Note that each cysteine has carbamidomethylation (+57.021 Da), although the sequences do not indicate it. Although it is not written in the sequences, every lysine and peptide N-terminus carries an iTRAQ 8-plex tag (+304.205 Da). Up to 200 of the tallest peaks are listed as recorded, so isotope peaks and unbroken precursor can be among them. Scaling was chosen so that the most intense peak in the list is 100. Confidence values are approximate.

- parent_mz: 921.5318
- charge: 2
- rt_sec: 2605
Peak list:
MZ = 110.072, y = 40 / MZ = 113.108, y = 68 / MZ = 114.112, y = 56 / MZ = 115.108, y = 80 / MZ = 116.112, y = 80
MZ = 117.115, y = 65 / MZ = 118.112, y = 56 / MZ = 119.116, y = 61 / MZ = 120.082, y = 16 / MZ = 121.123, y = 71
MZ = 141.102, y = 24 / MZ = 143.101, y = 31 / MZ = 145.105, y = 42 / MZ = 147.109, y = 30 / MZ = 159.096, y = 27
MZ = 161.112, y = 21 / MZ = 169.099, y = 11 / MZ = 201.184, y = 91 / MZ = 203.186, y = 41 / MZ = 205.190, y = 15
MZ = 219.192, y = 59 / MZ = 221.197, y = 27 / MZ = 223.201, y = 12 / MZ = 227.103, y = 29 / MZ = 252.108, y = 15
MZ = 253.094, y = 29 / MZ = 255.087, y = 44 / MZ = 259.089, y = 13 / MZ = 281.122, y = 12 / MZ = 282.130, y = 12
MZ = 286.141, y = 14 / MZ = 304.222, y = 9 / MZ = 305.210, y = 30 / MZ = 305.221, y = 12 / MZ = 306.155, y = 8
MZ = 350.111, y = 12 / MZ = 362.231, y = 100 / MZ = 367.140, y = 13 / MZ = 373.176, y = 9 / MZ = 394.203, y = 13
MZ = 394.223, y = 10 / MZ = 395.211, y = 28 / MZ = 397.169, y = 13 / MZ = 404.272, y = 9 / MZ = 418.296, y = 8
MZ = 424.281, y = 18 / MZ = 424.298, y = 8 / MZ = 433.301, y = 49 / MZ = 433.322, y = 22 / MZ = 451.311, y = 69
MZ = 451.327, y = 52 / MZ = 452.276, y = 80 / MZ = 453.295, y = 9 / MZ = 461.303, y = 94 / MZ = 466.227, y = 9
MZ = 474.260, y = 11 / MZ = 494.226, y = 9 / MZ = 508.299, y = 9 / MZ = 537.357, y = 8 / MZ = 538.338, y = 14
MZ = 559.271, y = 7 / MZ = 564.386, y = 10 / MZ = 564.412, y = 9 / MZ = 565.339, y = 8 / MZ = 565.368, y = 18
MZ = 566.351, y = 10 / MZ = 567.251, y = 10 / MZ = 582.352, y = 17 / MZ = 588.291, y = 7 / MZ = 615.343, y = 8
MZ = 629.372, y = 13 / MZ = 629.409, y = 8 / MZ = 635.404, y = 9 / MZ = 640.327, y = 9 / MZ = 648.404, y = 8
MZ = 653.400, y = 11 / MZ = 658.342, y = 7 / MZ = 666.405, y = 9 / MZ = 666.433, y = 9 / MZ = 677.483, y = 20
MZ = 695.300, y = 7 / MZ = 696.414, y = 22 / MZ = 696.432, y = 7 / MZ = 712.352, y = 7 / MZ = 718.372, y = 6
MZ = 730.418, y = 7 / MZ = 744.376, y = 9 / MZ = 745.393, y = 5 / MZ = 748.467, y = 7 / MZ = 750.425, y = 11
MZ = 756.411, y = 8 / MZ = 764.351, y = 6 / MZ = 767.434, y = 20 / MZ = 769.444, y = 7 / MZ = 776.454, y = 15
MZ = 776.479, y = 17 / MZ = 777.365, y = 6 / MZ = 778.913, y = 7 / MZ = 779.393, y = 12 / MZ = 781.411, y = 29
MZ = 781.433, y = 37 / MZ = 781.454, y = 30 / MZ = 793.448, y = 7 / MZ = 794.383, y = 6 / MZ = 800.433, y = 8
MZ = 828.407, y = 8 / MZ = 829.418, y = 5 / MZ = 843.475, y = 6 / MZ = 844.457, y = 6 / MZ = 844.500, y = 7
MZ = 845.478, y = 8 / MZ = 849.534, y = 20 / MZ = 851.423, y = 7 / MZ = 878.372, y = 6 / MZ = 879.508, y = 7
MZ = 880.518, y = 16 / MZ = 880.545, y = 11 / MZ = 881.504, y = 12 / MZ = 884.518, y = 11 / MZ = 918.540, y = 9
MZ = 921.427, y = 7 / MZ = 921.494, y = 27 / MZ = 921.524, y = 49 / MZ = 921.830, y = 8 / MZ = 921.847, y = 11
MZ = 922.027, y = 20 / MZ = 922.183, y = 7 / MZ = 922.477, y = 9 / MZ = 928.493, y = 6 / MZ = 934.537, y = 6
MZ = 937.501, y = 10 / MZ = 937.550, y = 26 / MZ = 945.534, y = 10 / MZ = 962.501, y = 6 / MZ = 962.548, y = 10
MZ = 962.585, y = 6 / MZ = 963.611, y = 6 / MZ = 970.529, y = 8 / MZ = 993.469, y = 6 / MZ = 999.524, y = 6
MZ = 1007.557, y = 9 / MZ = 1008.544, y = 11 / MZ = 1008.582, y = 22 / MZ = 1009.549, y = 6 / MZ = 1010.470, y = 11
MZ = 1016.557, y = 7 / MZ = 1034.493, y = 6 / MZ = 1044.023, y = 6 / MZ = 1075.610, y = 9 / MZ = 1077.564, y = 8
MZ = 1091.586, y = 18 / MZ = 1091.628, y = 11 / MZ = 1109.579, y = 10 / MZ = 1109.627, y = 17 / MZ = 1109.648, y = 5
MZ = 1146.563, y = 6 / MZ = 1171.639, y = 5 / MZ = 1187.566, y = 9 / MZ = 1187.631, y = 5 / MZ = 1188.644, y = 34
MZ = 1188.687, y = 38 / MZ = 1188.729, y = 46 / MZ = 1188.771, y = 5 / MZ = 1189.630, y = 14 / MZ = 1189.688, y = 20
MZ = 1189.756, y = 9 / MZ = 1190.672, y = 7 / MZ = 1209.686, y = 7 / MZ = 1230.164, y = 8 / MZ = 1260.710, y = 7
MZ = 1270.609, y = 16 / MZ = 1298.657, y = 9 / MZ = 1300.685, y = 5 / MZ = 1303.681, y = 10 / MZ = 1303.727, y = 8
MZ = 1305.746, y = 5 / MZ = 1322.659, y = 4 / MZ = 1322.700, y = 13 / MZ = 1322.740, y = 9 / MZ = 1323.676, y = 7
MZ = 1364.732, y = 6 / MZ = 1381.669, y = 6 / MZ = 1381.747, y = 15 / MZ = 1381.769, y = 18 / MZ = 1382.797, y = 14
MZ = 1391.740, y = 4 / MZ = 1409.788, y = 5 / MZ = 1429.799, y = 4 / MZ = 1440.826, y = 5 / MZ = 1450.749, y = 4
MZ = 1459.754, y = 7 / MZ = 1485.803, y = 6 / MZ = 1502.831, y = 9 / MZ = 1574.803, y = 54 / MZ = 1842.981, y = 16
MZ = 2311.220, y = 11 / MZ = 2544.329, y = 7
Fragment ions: {"451.31": "y1", "582.35": "y2", "653.40": "y3", "767.43": "y4", "880.52": "y5", "1381.77": "y9", "362.23": "b1", "461.30": "b2", "776.45": "b5", "962.55": "b6", "1075.61": "b7", "1260.71": "b9", "1391.74": "b10", "565.34": "y2-17", "750.43": "y4-17", "1364.73": "y9-17", "1171.64": "b8-18", "433.30": "a2", "934.54": "a6", "921.52": "prec^2+", "305.21": "tag ion", "113.11": "reporter ion", "114.11": "reporter ion", "115.11": "reporter ion", "116.11": "reporter ion", "117.12": "reporter ion", "118.11": "reporter ion", "119.12": "reporter ion", "121.12": "reporter ion", "922.03": "prec^2+ isotope"}
ID: GVPAFWLNAMK [firm]
Modified residues: only the fixed ones; Calculated monoisotopic mass: 1841.0483 Da; Precursor error: +0.4 ppm; Matched intensity: 32%; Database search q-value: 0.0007

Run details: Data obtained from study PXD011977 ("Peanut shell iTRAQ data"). The biological material was derived from Arachis hypogaea. The sample: run type: fraction series; material: shell; extract: high-pH reversed-phase peptide fraction; itraq channels: mixed treatment conditions. Enzyme: trypsin. Tandem mass spectra were obtained on TripleTOF 5600.